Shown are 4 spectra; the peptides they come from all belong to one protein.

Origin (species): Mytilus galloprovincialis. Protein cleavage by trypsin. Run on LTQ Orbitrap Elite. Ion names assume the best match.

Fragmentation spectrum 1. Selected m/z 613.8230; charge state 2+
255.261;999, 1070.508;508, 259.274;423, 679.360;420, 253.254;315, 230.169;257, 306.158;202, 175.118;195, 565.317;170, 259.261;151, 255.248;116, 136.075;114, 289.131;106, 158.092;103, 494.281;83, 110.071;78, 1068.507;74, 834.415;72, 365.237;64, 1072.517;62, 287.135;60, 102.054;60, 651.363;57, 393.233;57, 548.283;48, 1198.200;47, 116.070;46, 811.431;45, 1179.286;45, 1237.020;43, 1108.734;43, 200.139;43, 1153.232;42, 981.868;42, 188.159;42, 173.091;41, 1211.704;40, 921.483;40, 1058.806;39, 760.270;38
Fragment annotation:
175.12: y1 +R
306.16: y2 +M
548.28: y4 +LE
834.42: y7 +TAN
393.23: b1 +[+229.1629]-Y
494.28: b2 +T
565.32: b3 +A
679.36: b4 +N
921.48: b6 +LE
158.09: y1-NH3
289.13: y2-NH3
365.24: a1
651.36: a4
287.14: TAN internal
102.05: Imm-E
136.08: Imm-Y
230.17: cleaved tag
Peptide candidates:
* [+229.1629]-YTANLEMR (prob. 0.99)

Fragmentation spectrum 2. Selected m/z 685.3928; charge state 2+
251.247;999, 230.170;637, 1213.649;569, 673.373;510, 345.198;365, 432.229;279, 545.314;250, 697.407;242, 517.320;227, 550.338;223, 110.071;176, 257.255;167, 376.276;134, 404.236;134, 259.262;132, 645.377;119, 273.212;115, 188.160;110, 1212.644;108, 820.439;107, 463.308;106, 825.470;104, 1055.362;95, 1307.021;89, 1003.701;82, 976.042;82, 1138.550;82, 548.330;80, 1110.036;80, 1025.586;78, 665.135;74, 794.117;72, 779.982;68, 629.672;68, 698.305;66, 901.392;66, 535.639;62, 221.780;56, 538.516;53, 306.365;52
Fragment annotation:
376.28: y1 +K[+229.1629]
463.31: y2 +S
550.34: y3 +S
697.41: y4 +F
825.47: y5 +Q
1025.59: y7 +SL
345.20: b1 +[+229.1629]-D
432.23: b2 +S
545.31: b3 +L
673.37: b4 +Q
820.44: b5 +F
404.24: a2
517.32: a3
645.38: a4
230.17: cleaved tag
Peptide candidates:
* [+229.1629]-DSLQFSSK[+229.1629] (prob. 0.99)

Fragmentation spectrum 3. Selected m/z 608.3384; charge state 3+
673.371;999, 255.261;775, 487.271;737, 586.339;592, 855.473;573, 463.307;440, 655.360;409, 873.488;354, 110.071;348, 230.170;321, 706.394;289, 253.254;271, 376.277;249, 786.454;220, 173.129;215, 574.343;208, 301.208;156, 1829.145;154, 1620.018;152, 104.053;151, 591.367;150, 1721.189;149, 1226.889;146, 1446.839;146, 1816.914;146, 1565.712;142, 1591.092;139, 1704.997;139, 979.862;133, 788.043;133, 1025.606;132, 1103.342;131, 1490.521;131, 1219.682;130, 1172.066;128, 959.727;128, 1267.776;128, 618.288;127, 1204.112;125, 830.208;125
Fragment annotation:
376.28: y1 +K[+229.1629]
463.31: y2 +S
591.37: y3 +Q
706.39: y4 +D
301.21: b1 +[+229.1629]-A
487.27: b3 +AD
586.34: b4 +V
673.37: b5 +S
786.45: b6 +L
873.49: b7 +S
574.34: y3-NH3
655.36: b5-H2O
855.47: b7-H2O
104.05: Imm-M
230.17: cleaved tag
Peptide candidates:
* [+229.1629]-AADVSLSLMDQSK[+229.1629] (prob. 0.99)

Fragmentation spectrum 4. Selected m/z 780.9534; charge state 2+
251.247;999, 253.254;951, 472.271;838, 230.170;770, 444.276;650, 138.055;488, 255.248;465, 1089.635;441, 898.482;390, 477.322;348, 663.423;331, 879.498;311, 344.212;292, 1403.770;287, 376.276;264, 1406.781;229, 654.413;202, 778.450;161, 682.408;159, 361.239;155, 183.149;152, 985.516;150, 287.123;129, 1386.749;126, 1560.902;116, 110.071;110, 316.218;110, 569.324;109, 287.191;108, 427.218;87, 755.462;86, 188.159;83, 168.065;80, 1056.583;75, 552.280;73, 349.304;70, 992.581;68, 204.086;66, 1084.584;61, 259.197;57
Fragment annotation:
376.28: y1 +K[+229.1629]
477.32: y2 +T
663.42: y4 +SV
778.45: y5 +D
879.50: y6 +T
992.58: y7 +I
1089.64: y8 +P
287.19: b1 +[+229.1629]-G
344.21: b2 +G
472.27: b3 +Q
569.32: b4 +P
682.41: b5 +I
898.48: b7 +TD
985.52: b8 +S
1084.58: b9 +V
259.20: a1
316.22: a2
444.28: a3
654.41: a5
1056.58: a9
1560.90: precursor
427.22: PITD internal
230.17: cleaved tag
Peptide candidates:
* [+229.1629]-GGQPITDSVTK[+229.1629] (prob. 0.99)

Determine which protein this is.
Vitellogenin domain-containing protein (MGAL_10B068583, A0A8B6DJL7).